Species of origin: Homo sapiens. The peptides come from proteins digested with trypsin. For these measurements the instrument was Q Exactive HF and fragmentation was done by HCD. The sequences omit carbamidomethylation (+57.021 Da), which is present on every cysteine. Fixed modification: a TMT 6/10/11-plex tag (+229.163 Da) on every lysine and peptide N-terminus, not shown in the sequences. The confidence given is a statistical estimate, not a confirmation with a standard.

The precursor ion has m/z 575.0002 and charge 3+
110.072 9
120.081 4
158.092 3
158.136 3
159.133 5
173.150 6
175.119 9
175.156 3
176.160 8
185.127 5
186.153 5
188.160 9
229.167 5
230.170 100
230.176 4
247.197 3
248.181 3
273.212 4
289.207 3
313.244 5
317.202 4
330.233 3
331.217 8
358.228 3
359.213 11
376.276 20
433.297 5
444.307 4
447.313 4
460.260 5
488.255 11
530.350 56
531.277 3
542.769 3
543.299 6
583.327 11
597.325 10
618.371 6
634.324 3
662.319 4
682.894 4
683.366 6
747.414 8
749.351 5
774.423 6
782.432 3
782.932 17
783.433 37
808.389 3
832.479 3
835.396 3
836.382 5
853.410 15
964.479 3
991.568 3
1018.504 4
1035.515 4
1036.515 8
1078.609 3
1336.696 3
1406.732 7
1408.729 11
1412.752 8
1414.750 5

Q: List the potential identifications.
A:
- EESSSSKPGK, confident

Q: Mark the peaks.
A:
ion	m/z
y1	376.276
y2	433.297
y3	530.350
y4(2+)	444.307
y8(2+)	618.371
y9(2+)	682.894
b1	359.213
b2	488.255
b4	662.319
b5	749.351
b6	836.382
b7(2+)	597.325
a1	331.217
a2	460.260
a4	634.324
a6	808.389
tag ion	230.170